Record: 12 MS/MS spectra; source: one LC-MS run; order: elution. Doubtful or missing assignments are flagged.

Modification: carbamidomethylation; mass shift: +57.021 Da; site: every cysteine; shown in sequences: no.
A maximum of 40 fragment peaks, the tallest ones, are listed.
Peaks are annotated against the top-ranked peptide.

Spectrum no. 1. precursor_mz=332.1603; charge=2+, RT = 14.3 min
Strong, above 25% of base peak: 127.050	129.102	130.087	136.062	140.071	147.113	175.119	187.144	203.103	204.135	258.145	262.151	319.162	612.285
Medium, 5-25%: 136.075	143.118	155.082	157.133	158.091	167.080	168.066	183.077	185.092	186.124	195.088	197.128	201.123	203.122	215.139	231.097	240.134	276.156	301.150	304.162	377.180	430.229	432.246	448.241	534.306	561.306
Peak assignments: no ion series assigned
Peptide matches: unidentified

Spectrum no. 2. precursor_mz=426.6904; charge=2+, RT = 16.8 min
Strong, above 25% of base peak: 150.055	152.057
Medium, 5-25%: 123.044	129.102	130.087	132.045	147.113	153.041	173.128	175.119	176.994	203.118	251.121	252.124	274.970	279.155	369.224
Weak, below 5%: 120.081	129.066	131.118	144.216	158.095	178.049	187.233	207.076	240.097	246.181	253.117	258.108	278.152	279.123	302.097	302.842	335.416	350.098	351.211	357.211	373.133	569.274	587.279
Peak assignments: no ion series assigned
Peptide matches: no reliable match

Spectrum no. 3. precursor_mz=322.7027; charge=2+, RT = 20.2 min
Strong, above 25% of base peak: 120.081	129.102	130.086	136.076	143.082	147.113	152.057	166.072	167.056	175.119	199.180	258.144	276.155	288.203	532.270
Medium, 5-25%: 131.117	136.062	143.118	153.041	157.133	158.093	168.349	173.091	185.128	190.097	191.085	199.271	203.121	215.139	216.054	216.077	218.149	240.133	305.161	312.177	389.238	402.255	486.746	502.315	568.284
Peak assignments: no ion series assigned
Peptide matches: no peptide assigned

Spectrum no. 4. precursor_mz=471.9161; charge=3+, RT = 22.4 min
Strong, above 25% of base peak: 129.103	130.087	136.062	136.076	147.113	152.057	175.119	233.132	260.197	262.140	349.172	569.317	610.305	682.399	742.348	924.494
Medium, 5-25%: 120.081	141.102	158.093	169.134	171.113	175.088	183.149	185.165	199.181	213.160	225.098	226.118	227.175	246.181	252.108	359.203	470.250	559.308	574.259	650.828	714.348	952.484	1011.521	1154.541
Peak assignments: no ion series assigned
Peptide matches: no reliable match

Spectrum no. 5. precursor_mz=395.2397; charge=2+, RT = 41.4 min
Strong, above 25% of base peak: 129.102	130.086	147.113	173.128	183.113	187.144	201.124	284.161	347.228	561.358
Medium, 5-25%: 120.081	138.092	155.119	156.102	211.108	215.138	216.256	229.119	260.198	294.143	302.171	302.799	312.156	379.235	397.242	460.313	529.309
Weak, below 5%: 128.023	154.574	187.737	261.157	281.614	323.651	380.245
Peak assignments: 147.113 (y1); 260.198 (y2); 347.228 (y3); 460.313 (y4); 561.358 (y5); 229.119 (b2); 129.102 (y1-H2O); 130.086 (y1-NH3); 211.108 (b2-H2O); 312.156 (b3-H2O); 201.124 (a2); 302.171 (a3); 187.144 (int TL-CO); 215.138 (int TL)
Peptide matches:
  EVTLSIK (confidence 0.90)
PTMs: none; Molecular formula: C35H64N8O12; Matched intensity: 59%; Bond coverage: 5 of 6

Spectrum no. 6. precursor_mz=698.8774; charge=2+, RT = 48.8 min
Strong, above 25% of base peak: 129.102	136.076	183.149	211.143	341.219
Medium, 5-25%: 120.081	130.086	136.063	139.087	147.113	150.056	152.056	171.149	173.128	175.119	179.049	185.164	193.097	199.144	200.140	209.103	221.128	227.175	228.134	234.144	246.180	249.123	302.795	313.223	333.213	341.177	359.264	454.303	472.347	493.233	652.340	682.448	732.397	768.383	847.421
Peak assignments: no ion series assigned
Peptide matches: no reliable match

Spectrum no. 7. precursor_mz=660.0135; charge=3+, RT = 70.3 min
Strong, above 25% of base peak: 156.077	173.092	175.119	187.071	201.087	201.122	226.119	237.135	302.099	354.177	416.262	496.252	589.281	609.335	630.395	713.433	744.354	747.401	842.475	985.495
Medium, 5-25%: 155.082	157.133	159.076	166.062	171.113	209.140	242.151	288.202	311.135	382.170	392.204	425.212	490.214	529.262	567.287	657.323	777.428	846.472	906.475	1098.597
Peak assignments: no ion series assigned
Peptide matches: unidentified
Several fragments fit a peptide of similar m/z: GEDLEM[+15.9949]TIQLR, charge 2, m/z 660.83; its peaks: 175.119 (y1); 187.071 (b2); 288.202 (y2); 302.099 (b3); 416.262 (y3); 630.395 (y5); 777.428 (y6); 906.475 (y7)

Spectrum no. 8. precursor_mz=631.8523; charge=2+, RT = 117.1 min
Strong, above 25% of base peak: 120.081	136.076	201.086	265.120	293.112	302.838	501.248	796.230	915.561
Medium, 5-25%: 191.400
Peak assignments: no ion series assigned
Peptide matches: unknown

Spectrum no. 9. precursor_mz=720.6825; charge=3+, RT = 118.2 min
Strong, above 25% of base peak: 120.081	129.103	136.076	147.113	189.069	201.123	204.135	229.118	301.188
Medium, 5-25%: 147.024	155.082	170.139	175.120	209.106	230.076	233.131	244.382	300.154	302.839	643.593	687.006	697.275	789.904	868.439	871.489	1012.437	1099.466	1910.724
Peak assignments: 147.113 (y1); 204.135 (y2); 301.188 (y3); 189.069 (b2); 129.103 (y1-H2O); 136.076 (imm Y)
Peptide matches:
  MGVDPYNGWHANYQILPGK (confidence 0.60)

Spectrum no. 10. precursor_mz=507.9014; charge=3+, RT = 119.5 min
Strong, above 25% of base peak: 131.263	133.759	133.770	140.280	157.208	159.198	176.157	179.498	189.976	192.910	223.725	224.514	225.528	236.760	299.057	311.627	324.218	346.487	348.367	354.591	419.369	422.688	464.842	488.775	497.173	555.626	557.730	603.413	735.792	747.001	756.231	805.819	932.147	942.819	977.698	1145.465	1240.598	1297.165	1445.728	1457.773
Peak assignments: no ion series assigned
Peptide matches: unassigned

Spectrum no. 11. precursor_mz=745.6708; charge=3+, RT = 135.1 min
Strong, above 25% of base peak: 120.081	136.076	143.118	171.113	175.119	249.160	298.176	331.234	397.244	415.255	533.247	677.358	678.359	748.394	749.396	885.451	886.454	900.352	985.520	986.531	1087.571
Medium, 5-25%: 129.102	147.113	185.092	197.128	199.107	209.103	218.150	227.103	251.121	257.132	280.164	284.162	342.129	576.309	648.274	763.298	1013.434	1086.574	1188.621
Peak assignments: 175.119 (y1); 533.247 (y4); 648.274 (y5); 763.298 (y6); 900.352 (y7); 1013.434 (y8); 249.160 (a2); 342.129 (int PED); 120.081 (imm F); 136.076 (imm Y)
Peptide matches:
  LYTEPEDFNLIHDDGWDR (confidence 0.90)
PTMs: none; Molecular formula: C100H139N25O34; Matched intensity: 25%; Bond coverage: 6 of 17

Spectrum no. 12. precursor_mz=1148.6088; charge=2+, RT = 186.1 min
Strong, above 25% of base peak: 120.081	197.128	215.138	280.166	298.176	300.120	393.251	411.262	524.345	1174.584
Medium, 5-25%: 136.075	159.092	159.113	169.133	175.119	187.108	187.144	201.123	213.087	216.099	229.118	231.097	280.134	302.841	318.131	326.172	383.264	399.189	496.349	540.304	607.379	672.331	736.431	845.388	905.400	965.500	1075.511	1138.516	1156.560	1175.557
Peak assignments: no ion series assigned
Peptide matches: unassigned

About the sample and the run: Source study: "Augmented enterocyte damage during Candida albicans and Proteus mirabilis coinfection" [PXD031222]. Organisms in this study: Candida albicans and Proteus mirabilis HI4320. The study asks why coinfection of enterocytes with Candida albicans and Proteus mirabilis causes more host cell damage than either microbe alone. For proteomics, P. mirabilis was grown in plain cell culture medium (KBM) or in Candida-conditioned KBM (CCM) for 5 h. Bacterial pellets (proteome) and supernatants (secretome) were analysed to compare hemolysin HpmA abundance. Peptides were generated by digestion with trypsin. Which instrument? Q Exactive HF.